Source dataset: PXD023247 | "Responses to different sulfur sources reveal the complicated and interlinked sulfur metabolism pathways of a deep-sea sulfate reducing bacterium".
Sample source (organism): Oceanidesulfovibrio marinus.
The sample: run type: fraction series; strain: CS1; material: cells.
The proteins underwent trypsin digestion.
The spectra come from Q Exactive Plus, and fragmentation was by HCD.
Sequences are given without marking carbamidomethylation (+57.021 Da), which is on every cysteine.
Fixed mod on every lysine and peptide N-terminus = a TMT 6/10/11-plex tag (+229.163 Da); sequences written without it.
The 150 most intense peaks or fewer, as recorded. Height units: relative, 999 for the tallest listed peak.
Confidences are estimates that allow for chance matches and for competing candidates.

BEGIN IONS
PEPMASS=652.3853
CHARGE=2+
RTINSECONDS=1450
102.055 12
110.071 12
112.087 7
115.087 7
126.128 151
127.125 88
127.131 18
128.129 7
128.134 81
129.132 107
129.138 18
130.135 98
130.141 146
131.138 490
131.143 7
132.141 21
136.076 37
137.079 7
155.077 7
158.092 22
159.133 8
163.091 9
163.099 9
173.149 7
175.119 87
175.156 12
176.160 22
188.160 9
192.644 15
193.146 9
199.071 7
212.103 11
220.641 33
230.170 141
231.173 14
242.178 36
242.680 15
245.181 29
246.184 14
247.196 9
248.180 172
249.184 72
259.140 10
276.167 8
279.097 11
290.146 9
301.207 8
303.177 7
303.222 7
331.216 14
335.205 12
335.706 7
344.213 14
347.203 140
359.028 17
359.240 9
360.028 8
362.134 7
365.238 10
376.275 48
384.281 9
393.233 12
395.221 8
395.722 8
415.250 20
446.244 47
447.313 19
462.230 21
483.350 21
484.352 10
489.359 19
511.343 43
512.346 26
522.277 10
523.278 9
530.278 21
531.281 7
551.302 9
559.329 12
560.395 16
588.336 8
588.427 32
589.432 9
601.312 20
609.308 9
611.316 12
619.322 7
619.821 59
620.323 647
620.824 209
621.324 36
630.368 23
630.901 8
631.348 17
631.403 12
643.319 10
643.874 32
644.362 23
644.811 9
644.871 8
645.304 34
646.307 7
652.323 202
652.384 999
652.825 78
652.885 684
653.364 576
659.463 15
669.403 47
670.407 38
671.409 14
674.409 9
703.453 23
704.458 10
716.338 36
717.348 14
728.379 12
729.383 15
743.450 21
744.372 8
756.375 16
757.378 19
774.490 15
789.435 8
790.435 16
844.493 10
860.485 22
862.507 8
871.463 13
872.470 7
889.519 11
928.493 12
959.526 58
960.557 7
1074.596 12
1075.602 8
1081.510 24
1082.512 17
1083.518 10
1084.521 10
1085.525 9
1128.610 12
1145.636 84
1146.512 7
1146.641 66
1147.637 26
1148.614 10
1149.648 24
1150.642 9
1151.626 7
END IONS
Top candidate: NADDVLKA (confidence 0.80)
Observed mass: 1302.756 Da
Fragment matches:
447.313 → y2
560.395 → y3
659.463 → y4
774.490 → y5
889.519 → y6
960.557 → y7
344.213 → b1
415.250 → b2
530.278 → b3
645.304 → b4
744.372 → b5
643.874 → parent-NH3 2+
652.384 → parent 2+
230.170 → intact tag
126.128 → reporter
127.125 → reporter
127.131 → reporter
128.129 → reporter
128.134 → reporter
129.132 → reporter
129.138 → reporter
130.135 → reporter
130.141 → reporter
131.138 → reporter
131.143 → reporter
132.141 → reporter isotope
231.173 → intact tag isotope
531.281 → b3 isotope
646.307 → b4 isotope
652.885 → parent 2+ isotope